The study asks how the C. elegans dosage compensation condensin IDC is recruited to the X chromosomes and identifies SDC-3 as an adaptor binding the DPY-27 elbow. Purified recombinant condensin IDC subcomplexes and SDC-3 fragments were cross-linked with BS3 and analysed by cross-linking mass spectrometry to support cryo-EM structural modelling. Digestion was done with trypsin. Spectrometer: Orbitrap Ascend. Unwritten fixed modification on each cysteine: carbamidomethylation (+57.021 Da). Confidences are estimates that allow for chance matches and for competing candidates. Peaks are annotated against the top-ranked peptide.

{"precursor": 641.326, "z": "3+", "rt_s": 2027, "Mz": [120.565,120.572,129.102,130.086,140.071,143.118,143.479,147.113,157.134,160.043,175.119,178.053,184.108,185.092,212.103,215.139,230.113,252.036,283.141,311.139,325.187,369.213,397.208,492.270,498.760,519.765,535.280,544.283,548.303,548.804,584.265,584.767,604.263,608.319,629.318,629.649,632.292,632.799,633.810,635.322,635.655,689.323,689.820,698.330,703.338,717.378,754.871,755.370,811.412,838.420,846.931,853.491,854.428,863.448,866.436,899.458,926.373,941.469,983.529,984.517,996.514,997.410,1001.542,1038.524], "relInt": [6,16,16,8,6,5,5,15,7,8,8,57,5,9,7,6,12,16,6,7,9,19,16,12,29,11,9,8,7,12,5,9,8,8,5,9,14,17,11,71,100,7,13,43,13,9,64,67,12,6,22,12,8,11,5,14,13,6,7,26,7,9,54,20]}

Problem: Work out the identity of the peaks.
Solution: 147.113: y1 +K, 717.378: y6, 941.469: y8 +SH, 1038.524: y9 +P, 519.765: y9^2+, 633.810: y11^2+ +NN, 698.330: y12^2+ +E, 754.871: y13^2+ +I, 811.412: y14^2+ +I, 846.931: y15^2+ +A, 230.113: b2 +QT, 129.102: y1-18, 130.086: y1-17, 689.323: y12-18^2+, 689.820: y12-17^2+, 838.420: y15-17^2+, 212.103: b2-18, 283.141: b3-18, 397.208: b4-17, 866.436: b8-18, 635.322: parent-18^3+, 635.655: parent-17^3+, 185.092: internal PS, 755.370: y13^2+ iso1

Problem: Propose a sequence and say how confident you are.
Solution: QTAIIENNPSHLEQAEK
Estimated confidence: 99%

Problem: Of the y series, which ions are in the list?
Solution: y1, y6, y8, y9, y11, y12, y13, y14 and y15.

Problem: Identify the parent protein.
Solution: Chromosome condensation protein dpy-27 (dpy-27, P48996), residues 935 to 951.